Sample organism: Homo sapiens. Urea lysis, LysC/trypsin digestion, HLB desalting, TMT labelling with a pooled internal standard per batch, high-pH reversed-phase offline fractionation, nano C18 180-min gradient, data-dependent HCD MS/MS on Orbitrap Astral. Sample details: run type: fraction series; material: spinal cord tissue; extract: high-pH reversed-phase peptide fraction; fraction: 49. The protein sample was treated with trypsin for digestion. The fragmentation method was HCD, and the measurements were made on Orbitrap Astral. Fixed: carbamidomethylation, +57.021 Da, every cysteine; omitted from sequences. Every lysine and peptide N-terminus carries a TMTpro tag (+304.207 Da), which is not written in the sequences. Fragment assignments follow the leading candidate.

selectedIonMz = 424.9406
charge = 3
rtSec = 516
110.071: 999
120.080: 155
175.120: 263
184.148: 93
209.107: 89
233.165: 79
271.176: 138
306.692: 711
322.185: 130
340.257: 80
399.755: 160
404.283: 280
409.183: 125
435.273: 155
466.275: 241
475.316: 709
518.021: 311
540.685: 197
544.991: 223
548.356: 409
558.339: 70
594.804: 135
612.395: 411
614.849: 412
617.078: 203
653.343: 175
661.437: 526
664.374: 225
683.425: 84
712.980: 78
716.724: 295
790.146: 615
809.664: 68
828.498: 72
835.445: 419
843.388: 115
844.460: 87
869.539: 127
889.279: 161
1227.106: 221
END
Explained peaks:
110.071 immonium H
306.692 b3(2+)
475.316 b2
661.437 y5
548.356 y4
404.283 b1
175.120 y1
399.755 y6(2+)
120.080 immonium F
435.273 y3
271.176 y2-NH3
322.185 int. AHL
869.539 y7
Proposed sequence: VAHLLFLR
Assignment confidence: confident, 99%
Other possibilities: n/a
Modifications: only the fixed ones
Calculated mass: 1271.8039 Da
Mass error: -3.1 ppm
Bond coverage: 6 of 7
Protein: Alpha-1-acid glycoprotein 2 (ORM2, P19652)
Protein positions: 116-123
Peptide ends: one end was not made by the enzyme